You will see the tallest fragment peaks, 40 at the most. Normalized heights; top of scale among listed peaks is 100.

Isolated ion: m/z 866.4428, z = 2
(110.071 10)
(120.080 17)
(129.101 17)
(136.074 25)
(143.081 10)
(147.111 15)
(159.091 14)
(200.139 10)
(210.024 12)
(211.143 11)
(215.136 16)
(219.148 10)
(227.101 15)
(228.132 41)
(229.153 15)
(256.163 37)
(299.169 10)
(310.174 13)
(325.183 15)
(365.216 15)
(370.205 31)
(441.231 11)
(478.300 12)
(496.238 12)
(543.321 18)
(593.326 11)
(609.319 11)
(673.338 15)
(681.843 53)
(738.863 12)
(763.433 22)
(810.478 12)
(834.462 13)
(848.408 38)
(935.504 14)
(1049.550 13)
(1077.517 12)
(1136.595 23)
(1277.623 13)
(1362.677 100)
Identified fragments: 147.111: y1, 365.216: y3, 478.300: y4, 593.326: y5, 763.433: y7, 834.462: y8, 935.504: y9, 1049.550: y10, 1136.595: y11, 1362.677: y13, 681.843: y13^2, 738.863: y14^2, 143.081: b2, 256.163: b3, 370.205: b4, 129.101: y1-18, 200.139: y2-18, 673.338: y13-17^2, 227.101: int PE, 228.132: int LN, 299.169: int ALN, 325.183: int LNP, 120.080: Imm-F
Top candidate: AALNPESNTAGLDIFAK
How sure: secure, 99%
Next best: none in contention
Modified residues: none; Molecular formula: C76H122N20O26; Monoisotopic mass: 1730.8839 Da; Bonds covered: 12 of 16; Organism: Homo sapiens; Stretches of unproven order: P5-E6, G11-L12, F15-A16

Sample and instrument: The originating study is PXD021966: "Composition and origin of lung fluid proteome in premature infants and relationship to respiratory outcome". The sample under study is from Homo sapiens. The sample: material: tracheal aspirate; clinical group: intubated premature infant with lung injury. Proteins were subjected to digestion with trypsin. Measured on Q Exactive (HCD).